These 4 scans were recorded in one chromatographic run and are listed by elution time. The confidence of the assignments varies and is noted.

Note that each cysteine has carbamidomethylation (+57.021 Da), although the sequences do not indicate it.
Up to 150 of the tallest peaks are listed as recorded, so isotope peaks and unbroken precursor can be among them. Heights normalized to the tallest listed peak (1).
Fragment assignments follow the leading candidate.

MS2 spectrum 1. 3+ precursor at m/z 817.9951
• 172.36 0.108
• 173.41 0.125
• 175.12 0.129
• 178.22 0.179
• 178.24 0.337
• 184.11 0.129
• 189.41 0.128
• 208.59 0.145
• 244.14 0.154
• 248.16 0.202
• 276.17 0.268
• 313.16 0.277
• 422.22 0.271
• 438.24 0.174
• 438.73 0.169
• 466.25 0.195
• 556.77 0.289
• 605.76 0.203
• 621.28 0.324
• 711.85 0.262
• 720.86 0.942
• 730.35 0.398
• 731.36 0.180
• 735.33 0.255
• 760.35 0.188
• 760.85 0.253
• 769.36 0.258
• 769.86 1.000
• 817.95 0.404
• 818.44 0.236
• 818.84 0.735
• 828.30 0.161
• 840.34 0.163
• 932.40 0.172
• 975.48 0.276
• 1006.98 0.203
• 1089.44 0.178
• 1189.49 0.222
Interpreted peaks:
y6: 730.35
b5: 621.28
b3-H3PO4: 313.16
y2: 276.17
b6: 735.33
y10-H3PO4: 1189.49
b8-H2O: 932.40
b2: 244.14
y1: 175.12
Best match: RSS[Phospho]PINSQSQTCES[Phospho]PNQDTR
Probability correct: 65%
Competing matches: RS[Phospho]SPINSQSQTCES[Phospho]PNQDTR (confidence 10%)

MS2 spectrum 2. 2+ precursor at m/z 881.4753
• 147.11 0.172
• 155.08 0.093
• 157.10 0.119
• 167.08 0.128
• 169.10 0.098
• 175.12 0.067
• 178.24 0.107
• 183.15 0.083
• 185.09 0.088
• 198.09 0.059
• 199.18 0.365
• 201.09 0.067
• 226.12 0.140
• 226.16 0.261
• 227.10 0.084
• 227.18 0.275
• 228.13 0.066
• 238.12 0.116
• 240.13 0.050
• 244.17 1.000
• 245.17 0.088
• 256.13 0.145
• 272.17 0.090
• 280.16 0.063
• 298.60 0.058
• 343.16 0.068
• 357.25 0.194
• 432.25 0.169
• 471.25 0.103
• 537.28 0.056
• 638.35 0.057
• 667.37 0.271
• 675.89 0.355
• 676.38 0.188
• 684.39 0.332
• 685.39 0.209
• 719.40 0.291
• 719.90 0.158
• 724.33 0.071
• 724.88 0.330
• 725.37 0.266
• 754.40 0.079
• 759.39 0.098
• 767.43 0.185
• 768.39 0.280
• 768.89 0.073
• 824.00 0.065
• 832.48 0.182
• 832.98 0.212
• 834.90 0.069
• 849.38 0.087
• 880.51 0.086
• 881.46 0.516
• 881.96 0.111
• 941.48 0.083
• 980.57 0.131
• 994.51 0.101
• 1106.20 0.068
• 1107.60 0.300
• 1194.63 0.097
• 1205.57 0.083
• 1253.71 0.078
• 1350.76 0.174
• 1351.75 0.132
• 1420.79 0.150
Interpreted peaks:
y2: 244.17
a2: 199.18
y13-H3PO4 2+: 675.89
y6: 684.39
y13 2+: 724.88
y14-H3PO4 2+: 719.40
y14 2+: 768.39
b2: 227.18
y13 2+ iso1: 725.37
y2-H2O: 226.16
p-H3PO4 2+ iso1: 832.98
y6 iso1: 685.39
y3: 357.25
b8-NH3: 767.43
p-H3PO4 2+: 832.48
y13-H3PO4: 1350.76
y1: 147.11
y14-H3PO4 2+ iso1: 719.90
int(PGT): 256.13
y13-H3PO4 iso1: 1351.75
b10-H3PO4: 980.57
int(SP-H2O): 167.08
int(SP-CO): 157.10
int(PGT-H2O): 238.12
int(PGTSK): 471.25
y14-H2O 2+: 759.39
int(PG): 155.08
int(SP): 185.09
y2 iso1: 245.17
y12-H3PO4: 1253.71
y14 2+ iso1: 768.89
int(SPGT): 343.16
b7-H2O: 638.35
Best match: LLSPGTSKIT[Phospho]PTELPK
Probability correct: 85%
Competing matches: nothing close

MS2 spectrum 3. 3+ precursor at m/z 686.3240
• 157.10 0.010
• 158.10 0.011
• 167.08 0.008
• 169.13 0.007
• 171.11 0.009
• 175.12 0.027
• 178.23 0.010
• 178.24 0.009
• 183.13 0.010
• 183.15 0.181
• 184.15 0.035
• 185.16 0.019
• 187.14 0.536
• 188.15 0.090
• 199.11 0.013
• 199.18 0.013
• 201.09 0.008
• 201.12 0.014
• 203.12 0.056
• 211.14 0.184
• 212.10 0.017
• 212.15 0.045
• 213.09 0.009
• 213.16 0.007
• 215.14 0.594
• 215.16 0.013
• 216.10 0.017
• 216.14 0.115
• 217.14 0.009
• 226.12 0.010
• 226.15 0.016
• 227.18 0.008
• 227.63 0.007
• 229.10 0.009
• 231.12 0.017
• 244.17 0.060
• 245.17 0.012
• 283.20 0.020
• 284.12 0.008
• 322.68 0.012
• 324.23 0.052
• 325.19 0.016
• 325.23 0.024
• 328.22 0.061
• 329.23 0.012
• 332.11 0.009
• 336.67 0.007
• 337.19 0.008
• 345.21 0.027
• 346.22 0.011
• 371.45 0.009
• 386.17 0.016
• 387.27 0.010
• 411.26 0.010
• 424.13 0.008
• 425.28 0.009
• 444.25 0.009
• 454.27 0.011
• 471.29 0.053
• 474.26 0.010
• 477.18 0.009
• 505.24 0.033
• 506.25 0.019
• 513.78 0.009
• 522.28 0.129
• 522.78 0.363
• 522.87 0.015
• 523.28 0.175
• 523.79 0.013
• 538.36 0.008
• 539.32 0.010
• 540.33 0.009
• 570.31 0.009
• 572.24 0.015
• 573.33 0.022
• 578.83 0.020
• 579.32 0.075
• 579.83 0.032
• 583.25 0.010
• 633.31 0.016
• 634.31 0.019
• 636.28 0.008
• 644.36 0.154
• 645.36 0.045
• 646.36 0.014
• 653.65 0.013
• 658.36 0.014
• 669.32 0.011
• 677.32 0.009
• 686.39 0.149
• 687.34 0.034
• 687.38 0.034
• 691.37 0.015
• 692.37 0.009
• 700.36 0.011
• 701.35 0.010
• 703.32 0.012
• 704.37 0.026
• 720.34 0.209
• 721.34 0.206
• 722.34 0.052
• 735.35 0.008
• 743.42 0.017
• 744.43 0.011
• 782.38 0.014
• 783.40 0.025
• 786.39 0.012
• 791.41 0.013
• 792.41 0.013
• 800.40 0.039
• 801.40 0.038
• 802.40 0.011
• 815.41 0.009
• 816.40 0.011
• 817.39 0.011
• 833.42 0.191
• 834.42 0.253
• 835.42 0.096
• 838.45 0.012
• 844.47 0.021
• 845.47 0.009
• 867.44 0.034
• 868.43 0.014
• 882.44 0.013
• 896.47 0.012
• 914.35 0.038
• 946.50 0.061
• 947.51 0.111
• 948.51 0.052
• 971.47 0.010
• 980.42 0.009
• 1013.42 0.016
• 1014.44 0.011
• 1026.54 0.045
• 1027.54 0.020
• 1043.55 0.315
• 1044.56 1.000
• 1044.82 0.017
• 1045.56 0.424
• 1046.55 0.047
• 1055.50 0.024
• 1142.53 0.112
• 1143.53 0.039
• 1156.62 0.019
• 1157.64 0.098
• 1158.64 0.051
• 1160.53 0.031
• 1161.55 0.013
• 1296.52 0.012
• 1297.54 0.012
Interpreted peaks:
y9: 1044.56
y9 iso1: 1045.56
y9 2+: 522.78
y9 2+ iso1: 523.28
y5: 644.36
y9 iso2: 1046.55
y9-H2O: 1026.54
y5 iso1: 645.36
b8: 914.35
y1: 175.12
y7: 844.47
y9-H2O iso1: 1027.54
y6: 743.42
b9: 1013.42
y5 iso2: 646.36
y9 2+ iso2: 523.79
b2-NH3: 199.11
b12-H2O: 1296.52
y5 2+: 322.68
b12-NH3: 1297.54
y6 iso1: 744.43
b7-H3PO4: 701.35
y7 iso1: 845.47
y9-H2O 2+: 513.78
Best match: KSSTVS[Phospho]EDVEATVPMLQR
Probability correct: 40%
Competing matches: KSST[Phospho]VSEDVEATVPMLQR (confidence 20%); KSS[Phospho]TVSEDVEATVPMLQR (confidence 15%); KS[Phospho]STVSEDVEATVPMLQR (confidence 5%)
Further peaks fit a co-eluting peptide: TIIPLISQCTPK [z=2] - b2 215.14, y2 244.17, b3 328.22, y3 345.21, b4 425.28, y4 505.24, b5 538.36, y5 633.31, y6 720.34, y7 833.42, y8 946.50, y9 1043.55

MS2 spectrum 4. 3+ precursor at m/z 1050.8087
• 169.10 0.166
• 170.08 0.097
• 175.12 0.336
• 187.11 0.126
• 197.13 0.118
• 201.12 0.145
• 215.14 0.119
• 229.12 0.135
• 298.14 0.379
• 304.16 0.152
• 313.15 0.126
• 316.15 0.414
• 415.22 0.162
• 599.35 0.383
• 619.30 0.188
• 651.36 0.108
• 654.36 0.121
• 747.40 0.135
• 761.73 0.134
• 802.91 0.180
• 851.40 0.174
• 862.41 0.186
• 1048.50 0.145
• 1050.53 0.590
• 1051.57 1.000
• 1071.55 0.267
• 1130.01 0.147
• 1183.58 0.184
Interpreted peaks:
b3: 316.15
b3-H2O: 298.14
y1: 175.12
y5: 619.30
y7: 862.41
b2-H2O: 169.10
b4: 415.22
y2: 304.16
int(TV): 201.12
y8: 1048.50
int(EV): 229.12
y6: 747.40
b2: 187.11
Best match: VSEVIGTVS[Phospho]NTVAQNAS[Phospho]PTSWDKSVEER
Probability correct: 25%
Competing matches: VSEVIGT[Phospho]VSNTVAQNAS[Phospho]PTSWDKSVEER (confidence 15%); VSEVIGTVSNTVAQNAS[Phospho]PTS[Phospho]WDKSVEER (confidence 10%); VSEVIGTVSNT[Phospho]VAQNAS[Phospho]PTSWDKSVEER (confidence 10%)

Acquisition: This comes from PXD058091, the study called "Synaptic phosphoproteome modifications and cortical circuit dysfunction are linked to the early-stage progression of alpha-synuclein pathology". The sample under study is from Mus musculus. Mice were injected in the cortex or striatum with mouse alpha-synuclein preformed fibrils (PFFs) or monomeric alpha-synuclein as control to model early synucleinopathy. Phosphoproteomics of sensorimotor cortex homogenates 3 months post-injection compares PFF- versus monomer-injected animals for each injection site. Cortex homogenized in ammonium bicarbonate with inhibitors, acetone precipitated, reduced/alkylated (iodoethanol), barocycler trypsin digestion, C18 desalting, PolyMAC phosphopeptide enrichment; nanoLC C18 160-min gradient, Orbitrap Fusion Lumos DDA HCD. Enzymatic digestion was performed using trypsin. Instrument: Orbitrap Fusion Lumos, HCD.